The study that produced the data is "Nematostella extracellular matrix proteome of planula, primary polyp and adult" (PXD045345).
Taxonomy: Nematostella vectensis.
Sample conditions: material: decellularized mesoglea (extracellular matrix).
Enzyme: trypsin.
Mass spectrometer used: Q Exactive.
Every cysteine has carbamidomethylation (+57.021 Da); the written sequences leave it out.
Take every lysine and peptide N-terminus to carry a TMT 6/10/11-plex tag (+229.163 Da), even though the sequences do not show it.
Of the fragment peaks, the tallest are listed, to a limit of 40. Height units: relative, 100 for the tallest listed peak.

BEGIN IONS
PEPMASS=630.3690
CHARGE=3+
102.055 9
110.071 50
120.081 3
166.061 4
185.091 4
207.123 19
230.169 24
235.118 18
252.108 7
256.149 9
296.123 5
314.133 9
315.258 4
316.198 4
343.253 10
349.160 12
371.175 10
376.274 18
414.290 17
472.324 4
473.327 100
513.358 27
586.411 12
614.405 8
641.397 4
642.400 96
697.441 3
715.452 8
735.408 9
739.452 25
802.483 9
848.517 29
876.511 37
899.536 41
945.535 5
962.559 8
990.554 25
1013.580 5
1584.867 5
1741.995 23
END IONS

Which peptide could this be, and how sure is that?
IAVEPHNPSELPK
Confidence: 99%

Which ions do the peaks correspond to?
immonium E 102.06; immonium H 110.07; internal PS 185.09; internal PH-CO 207.12; cleaved tag 230.17; internal PH 235.12; internal HN 252.11; internal PSE-H2O 296.12; internal PSE 314.13; a1 315.26; b1 343.25; internal PHN 349.16; y1 376.27; b2 414.29; y2 473.33; b3 513.36; y3 586.41; a4 614.41; b4 642.40; y4-H2O 697.44; y4 715.45; b5 739.45; y5 802.48; a6 848.52; b6 876.51; y6 899.54; a7 962.56; b7 990.55; y7 1013.58

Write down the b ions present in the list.
b1, b2, b3, b4, b5, b6 and b7.

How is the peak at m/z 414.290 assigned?
Ion b2 is the peak at m/z 414.290: the first 2 residues (IA), charge 1+.

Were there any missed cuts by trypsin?
There are none.